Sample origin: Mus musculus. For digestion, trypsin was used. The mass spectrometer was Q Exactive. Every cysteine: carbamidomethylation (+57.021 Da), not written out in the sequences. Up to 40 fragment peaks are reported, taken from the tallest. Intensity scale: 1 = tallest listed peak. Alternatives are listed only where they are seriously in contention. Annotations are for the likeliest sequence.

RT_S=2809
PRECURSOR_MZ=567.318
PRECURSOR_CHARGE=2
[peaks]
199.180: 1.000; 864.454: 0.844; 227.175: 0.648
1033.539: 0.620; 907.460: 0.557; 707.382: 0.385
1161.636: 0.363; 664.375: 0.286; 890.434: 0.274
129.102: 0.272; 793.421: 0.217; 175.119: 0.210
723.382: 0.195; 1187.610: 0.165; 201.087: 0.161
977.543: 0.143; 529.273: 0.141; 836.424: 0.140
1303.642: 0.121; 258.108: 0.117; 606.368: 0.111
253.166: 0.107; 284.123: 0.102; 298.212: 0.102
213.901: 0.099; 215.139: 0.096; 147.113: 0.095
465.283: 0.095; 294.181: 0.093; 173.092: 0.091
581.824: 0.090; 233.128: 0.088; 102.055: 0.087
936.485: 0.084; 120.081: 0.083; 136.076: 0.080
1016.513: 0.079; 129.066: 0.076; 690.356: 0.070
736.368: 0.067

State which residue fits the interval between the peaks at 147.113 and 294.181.
Gap: 147.068 | Match: phenylalanine (F) | Residue mass: 147.068

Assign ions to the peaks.
imm(E) = 102.055, imm(F) = 120.081, GA internal = 129.066, y(1)-H2O = 129.102, y(1) = 147.113, AE-CO internal = 173.092, a(2) = 199.180, AE internal = 201.087, b(2) = 227.175, AEG internal = 258.108, y(2) = 294.181, b(3) = 298.212, y(3) = 465.283, y(7)-NH3 = 690.356, y(7) = 707.382, y(8) = 836.424, y(9)-NH3 = 890.434, y(9) = 907.460

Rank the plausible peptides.
ILAEGGGAK[+43.0058]FK (90%)

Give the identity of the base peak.
The identity of the m/z 199.180 peak is a(2): the first 2 residues (IL), charge 1+, minus CO.

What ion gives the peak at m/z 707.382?
Identity of m/z 707.382: y(7) - the last 7 residues (GGGAKFK), charge 1+.

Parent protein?
Elongation factor Tu, mitochondrial (Tufm, Q8BFR5), residues 80 to 90.